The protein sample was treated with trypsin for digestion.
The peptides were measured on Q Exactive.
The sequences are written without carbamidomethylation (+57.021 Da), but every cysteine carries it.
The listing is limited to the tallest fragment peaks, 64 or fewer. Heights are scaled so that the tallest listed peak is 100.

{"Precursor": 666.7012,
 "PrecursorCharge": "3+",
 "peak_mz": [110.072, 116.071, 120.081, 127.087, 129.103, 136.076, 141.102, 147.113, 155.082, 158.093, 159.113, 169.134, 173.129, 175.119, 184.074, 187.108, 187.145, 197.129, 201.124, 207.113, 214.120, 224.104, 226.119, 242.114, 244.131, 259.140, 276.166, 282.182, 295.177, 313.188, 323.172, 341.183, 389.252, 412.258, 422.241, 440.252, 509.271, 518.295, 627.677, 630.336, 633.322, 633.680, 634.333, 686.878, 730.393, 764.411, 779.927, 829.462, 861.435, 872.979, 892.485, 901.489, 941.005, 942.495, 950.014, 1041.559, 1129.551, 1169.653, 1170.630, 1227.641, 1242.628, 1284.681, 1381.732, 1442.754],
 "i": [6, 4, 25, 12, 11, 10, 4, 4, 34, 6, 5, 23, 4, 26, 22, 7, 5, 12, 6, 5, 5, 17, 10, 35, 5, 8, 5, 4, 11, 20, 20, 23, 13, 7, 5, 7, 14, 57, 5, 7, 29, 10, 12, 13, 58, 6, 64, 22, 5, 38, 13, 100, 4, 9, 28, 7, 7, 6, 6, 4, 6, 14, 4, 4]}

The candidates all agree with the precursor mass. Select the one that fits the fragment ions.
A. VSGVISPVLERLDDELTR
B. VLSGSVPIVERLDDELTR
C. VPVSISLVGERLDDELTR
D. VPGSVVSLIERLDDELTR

Answer: D (VPGSVVSLIERLDDELTR). Looking at matched b and y ions, we get 11 for A, 8 for B, 10 for C and 18 for D.

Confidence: very high, 99%
Fragment matches: y16++ at 901.489, y13++ at 779.927, y12++ at 730.393, y4 at 518.295, y15++ at 872.979, internal PGS at 242.114, internal PG at 155.082, y5 at 633.322, y17++ at 950.014, y1 at 175.119, b4 at 341.183, a2 at 169.134, y14++ at 829.462, a4 at 313.188, b4-H2O at 323.172, internal PGS-H2O at 224.104, y8++ at 509.271, y16-H2O++ at 892.485, y3 at 389.252, y11++ at 686.878, internal PG-CO at 127.087, b2 at 197.129, internal GSV-H2O at 226.119, y17+++ at 633.680, y2-NH3 at 259.140, internal SV at 187.108, a5 at 412.258, y10++ at 630.336, y9-NH3 at 1129.551, b5 at 440.252, y10-NH3 at 1242.628, y1-NH3 at 158.093, internal SL at 201.124, internal SV-CO at 159.113, y7 at 861.435, internal GSV at 244.131, y2 at 276.166, b5-H2O at 422.241, y12-NH3 at 1442.754, internal SL-CO at 173.129, y17-H2O++ at 941.005